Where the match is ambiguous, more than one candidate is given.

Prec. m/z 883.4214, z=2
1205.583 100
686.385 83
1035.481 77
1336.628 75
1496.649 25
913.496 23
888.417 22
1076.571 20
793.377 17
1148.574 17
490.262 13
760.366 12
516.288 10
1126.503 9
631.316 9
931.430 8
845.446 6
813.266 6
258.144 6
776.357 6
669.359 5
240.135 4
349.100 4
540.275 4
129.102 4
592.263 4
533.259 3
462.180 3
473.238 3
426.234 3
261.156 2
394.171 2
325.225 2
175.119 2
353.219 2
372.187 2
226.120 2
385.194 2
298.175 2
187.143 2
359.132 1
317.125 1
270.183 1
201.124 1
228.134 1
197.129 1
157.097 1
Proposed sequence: IGVC[Carbamidomethyl]MGIFQEDNVQR
ID confidence: secure
Other candidates: -
Modified residues: carbamidomethylation on C4; Molecular formula: C74H120N22O24S2; Precursor mass error: -0.3 ppm; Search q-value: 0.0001; Precursor neutral mass: 1764.828 Da; Residues whose order the peaks leave open: I1-V3, N12-Q14
Peak assignments: y(1) 175.119, internal VQ 228.134, b(3) 270.183, internal GVC[Carbamidomethyl] 317.125, internal C[Carbamidomethyl]MG 349.100, internal C[Carbamidomethyl]MGI 462.180, y(4) 516.288, y(5) 631.316, y(6) 760.366, y(7) 888.417, y(8) 1035.481, y(9) 1148.574, y(10) 1205.583, y(11) 1336.628, y(12) 1496.649
Further peaks fit a co-eluting peptide: GVTIGNFYGGIPVTQNK (2+), giving b(2) 157.097, b(3) 258.144, y(2) 261.156, y(4) 490.262, y(6) 686.385, y(10) 1076.571

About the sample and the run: Source organism: Chlamydomonas reinhardtii. Sample details: material: cells, membrane-enriched pellet; treatment: control (UV-B blocked); time: 16 h; medium: High Salt Medium. Proteins were cut into peptides with trypsin. The mass spectrometer was Q Exactive HF.